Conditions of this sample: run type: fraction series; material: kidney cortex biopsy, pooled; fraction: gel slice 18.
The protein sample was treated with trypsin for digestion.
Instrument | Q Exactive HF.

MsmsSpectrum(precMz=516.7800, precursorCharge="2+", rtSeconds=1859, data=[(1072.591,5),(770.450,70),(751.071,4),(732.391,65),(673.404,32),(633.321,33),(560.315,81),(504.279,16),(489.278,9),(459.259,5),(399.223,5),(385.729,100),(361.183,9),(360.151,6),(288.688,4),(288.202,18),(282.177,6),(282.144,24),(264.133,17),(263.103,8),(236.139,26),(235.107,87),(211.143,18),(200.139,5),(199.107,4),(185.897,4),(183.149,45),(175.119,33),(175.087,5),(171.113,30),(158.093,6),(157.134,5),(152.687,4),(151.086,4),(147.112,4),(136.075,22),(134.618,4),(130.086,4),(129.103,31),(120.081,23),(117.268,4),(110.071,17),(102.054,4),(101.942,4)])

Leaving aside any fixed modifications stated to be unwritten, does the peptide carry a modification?
Negative.

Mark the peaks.
175.12,y(1) +R
361.18,y(3) +GE
489.28,y(4) +K
560.32,y(5) +A
673.40,y(6) +I
770.45,y(7) +P
385.73,y(7)++
459.26,y(8)++ +F
263.10,b(2) +DF
360.15,b(3) +P
158.09,y(1)-NH3
236.14,y(4)-H2O++
235.11,a(2)
183.15,internal-PI-CO
200.14,internal-AK
211.14,internal-PI
102.05,imm(E)
120.08,imm(F)

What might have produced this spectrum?
DFPIAKGER (confidence 99%)

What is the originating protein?
Carbonic anhydrase 2 (CA2, P00918), residues 19 to 27.